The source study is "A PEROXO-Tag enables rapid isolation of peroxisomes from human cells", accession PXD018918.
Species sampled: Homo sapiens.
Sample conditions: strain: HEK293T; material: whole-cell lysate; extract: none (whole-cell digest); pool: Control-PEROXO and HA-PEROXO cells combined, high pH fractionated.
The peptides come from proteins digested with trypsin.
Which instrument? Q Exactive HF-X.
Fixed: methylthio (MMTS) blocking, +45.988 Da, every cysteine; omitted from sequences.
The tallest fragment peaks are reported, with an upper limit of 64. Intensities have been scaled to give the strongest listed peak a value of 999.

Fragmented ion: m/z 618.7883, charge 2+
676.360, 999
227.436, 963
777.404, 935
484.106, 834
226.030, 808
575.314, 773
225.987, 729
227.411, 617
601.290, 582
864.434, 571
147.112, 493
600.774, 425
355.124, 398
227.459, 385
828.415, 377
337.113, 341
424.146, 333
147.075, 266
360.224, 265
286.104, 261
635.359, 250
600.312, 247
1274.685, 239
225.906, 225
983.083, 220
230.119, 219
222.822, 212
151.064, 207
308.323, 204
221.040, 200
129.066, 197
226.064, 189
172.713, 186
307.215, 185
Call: [-17.0265]-QSSSSTTSQGGVK 99%
Formula: C48H81N15O23
Monoisotopic mass: 1235.5630 Da
Matched intensity: 33%
Taxon: Homo sapiens
Measured neutral mass: 1235.562 Da
Explained peaks: y1 147.112 | y4 360.224 | y6 575.314 | y7 676.360 | y8 777.404 | y9 864.434 | b3 286.104 | b4-18 355.124